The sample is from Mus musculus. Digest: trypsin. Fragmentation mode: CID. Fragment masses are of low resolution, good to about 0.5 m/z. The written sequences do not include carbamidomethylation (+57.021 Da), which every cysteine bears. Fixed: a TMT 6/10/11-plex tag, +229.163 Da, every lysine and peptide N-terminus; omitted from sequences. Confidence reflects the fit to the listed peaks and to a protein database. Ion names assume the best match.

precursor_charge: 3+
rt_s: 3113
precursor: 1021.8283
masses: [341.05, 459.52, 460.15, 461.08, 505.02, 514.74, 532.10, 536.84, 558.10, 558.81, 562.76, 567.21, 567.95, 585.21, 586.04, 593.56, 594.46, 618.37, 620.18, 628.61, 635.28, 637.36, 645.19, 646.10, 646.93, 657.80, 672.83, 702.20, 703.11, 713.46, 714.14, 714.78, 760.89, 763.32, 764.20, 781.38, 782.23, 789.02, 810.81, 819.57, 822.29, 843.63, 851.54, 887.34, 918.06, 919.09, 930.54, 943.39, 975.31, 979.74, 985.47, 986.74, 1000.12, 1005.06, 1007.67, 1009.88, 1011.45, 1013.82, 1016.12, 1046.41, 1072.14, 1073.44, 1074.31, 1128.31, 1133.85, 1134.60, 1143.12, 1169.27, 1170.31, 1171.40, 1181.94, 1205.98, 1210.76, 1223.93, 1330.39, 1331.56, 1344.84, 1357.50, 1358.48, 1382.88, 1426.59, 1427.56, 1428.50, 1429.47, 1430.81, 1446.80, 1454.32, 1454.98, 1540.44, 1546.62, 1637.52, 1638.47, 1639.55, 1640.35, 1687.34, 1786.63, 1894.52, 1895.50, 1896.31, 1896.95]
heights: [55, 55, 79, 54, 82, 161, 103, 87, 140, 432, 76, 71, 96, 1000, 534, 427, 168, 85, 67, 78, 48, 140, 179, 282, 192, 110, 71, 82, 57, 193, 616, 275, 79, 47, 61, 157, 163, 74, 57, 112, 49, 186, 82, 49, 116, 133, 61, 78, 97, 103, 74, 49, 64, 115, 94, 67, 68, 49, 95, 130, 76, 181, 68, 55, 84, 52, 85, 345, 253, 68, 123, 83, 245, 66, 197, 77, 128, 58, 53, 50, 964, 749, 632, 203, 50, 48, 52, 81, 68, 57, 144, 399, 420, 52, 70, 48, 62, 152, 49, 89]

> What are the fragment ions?
y2 505.02
y3 618.37
y4 781.38
y6 975.31
y7²⁺ 536.84
y8 1169.27
y8²⁺ 585.21
y10 1426.59
y10²⁺ 714.14
y12²⁺ 843.63
y14²⁺ 930.54
y19²⁺ 1181.94
b3 532.10
b4 645.19
b5 702.20
b8 1046.41
b14 1637.52
b14²⁺ 819.57
b16 1894.52
b23²⁺ 1344.84
b13-H2O²⁺ 760.89
y17²⁺ or b19²⁺ 1073.44
precursor-H2O³⁺ 1016.12
y8 iso1 1170.31
y10 iso1 1427.56

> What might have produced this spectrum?
  ACALGSEQSASSCVPCPPGHYIEK | secure, 99%